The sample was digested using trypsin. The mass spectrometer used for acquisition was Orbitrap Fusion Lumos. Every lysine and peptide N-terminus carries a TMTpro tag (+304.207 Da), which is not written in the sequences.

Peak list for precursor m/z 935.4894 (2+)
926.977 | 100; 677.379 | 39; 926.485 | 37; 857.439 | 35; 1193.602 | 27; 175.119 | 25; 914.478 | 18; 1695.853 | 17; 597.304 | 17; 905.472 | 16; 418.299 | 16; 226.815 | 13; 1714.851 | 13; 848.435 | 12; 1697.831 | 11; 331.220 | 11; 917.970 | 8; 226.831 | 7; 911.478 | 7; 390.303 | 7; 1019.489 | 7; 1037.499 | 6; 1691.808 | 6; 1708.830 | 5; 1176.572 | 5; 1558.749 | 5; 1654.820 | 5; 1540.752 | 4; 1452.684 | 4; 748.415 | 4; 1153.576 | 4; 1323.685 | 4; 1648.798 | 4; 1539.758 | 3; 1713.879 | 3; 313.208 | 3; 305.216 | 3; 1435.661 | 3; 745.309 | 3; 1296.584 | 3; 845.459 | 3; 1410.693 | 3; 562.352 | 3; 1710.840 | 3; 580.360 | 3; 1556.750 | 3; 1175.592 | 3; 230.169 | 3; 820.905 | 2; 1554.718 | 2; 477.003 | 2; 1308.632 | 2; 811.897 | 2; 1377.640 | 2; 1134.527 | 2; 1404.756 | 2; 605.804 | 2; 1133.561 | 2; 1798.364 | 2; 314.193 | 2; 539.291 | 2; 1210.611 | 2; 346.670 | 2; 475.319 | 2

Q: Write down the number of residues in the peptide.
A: It has 14 residues.

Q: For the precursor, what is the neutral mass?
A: Taking the proton mass 1.00728 off the m/z and then multiplying by 2 gives 1868.964 Da.

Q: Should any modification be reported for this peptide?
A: No modification to report.

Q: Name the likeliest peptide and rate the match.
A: IGSDAYNQGLSERR
Posterior probability: 99%

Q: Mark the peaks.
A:
175.12	y1+
305.22	tag ion
313.21	y2-H2O+
314.19	y2-NH3+
331.22	y2+
390.30	a1+
418.30	b1+
475.32	b2+
562.35	b3+
597.30	y10++
677.38	b4+
748.42	b5+
845.46	y7+
848.44	b13++
911.48	b6+
926.49	parent-H2O++
926.98	parent-NH3++
1153.58	b8+
1175.59	y10-H2O+
1176.57	y10-NH3+
1193.60	y10+
1210.61	b9+
1308.63	y11+
1323.69	b10+
1377.64	y12-H2O+
1435.66	y13-NH3+
1452.68	y13+
1539.76	b12+
1540.75	b12+ 13C
1695.85	b13+

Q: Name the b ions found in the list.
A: b1, b2, b3, b4, b5, b6, b8, b9, b10, b12 and b13.

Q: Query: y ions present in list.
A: y1, y2, y7, y10, y11 and y13.